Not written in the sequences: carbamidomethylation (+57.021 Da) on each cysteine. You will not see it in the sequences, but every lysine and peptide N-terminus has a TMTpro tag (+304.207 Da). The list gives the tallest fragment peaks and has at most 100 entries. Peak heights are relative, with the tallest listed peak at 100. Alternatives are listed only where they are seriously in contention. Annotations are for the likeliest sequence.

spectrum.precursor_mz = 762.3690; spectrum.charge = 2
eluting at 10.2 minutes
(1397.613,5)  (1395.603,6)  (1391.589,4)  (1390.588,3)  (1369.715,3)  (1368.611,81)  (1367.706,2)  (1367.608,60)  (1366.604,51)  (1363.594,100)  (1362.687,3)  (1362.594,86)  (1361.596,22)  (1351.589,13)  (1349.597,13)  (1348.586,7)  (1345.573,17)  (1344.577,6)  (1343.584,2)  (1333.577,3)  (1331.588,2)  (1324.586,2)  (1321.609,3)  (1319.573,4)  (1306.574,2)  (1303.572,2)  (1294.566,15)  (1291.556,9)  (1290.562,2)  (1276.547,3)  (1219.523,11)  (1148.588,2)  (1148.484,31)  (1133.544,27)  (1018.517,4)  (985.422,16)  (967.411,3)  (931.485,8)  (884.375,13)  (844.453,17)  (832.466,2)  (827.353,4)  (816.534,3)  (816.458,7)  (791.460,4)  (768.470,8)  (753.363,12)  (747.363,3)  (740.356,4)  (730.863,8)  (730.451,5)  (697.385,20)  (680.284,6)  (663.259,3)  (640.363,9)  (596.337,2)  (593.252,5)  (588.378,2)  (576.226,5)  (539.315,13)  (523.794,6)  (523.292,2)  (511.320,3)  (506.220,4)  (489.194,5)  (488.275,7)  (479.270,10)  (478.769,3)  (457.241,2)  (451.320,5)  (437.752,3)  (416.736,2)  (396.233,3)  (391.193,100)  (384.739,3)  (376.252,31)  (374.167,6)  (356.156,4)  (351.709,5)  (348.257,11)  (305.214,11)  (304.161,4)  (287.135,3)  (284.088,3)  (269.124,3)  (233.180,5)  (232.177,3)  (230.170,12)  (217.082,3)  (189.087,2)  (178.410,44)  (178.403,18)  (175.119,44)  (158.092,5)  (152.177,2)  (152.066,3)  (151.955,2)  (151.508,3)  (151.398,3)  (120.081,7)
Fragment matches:
120.081 immonium F
158.092 y1-NH3
175.119 y1
287.135 y2-NH3
304.161 y2
305.214 cleaved tag
348.257 a1
374.167 y3-NH3
376.252 b1
391.193 y3
489.194 y4-NH3
506.220 y4
511.320 a2
539.315 b2
576.226 y5-NH3
593.252 y5
640.363 b3
663.259 y6-NH3
680.284 y6
697.385 b4
753.363 precursor-H2O^2+
816.458 a5
827.353 y7
844.453 b5
884.375 y8
931.485 b6
967.411 y9-H2O
985.422 y9
1018.517 b7
1133.544 b8
1148.484 y10
Shortlist:
1. AYTGFSSN[+0.9840]SER, very high, 99%
Modifications: deamidation on N8
Molecular formula: C59[13C]7H99N15[15N]2O24
Matched intensity: 37%
Backbone bonds with an ion: 10 of 10
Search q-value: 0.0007
Source protein: Protein phosphatase 1G (PPM1G, O15355)
Location: 210-220

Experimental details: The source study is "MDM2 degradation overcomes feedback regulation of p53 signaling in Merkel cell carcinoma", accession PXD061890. Species: Homo sapiens. enzyme=trypsin. How were the spectra acquired? On Orbitrap Fusion Lumos, using HCD.